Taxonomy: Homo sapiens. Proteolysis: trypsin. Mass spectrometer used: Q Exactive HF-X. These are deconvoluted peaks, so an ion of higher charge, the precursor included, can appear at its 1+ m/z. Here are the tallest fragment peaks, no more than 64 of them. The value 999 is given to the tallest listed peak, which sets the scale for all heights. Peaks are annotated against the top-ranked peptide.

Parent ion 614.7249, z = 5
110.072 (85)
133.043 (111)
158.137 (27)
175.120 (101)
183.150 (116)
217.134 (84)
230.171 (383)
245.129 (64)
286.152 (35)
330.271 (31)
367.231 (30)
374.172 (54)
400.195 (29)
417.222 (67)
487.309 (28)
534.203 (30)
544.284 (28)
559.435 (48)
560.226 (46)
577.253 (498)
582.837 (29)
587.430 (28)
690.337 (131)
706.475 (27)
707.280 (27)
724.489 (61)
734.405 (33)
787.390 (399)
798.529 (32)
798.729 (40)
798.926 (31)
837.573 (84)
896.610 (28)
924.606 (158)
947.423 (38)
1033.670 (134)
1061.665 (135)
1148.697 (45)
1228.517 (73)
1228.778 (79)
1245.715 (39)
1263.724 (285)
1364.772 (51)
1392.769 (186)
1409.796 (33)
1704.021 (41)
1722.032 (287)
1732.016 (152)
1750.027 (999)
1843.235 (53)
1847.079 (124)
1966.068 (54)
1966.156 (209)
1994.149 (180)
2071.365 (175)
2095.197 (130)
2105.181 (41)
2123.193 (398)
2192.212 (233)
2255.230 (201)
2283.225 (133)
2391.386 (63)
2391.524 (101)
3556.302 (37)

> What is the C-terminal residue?
Arginine (R)

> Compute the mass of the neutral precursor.
That works out to 3068.588 Da: (m/z − 1.00728) × 5.

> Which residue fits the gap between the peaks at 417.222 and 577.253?
For a gap of 160.031, the match is cysteine (C) with carbamidomethylation, with residue mass 160.031.

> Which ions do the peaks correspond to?
y1 at 175.120; y3 at 417.222; y4 at 577.253; y5 at 690.337; y6 at 787.390; y7 at 947.423; b1 at 367.231; b2 at 724.489; b3 at 837.573; b4 at 924.606; b5 at 1061.665; b6 at 1148.697; b7 at 1263.724; b8 at 1392.769; b9 at 1750.027; b10 at 1847.079; b11 at 1994.149; b12 at 2123.193; b13 at 2283.225; y2-NH3 at 286.152; y3-NH3 at 400.195; y4-NH3 at 560.226; b2-H2O at 706.475; b7-H2O at 1245.715; b9-H2O at 1732.016; b12-H2O at 2105.181; a4 at 896.610; a5 at 1033.670; a8 at 1364.772; a9 at 1722.032; a11 at 1966.156; a12 at 2095.197; a13 at 2255.230; int. PF-CO at 217.134; int. PF at 245.129; int. PFE at 374.172; int. EK(+229.16) at 487.309; int. PFEC(+57.02) at 534.203; imm. H at 110.072; imm. C(cam) at 133.043; tag ion at 230.171

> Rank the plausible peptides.
  (+229.16)-HK(+229.16)LSHSDEK(+229.16)PFEC(+57.02)PIC(+57.02)NQR [high, 99%]

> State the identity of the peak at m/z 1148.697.
The peak at m/z 1148.697 is assigned to b6, which represents the first 6 residues (HKLSHS), charge 1+.

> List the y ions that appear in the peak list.
y1, y3, y4, y5, y6 and y7.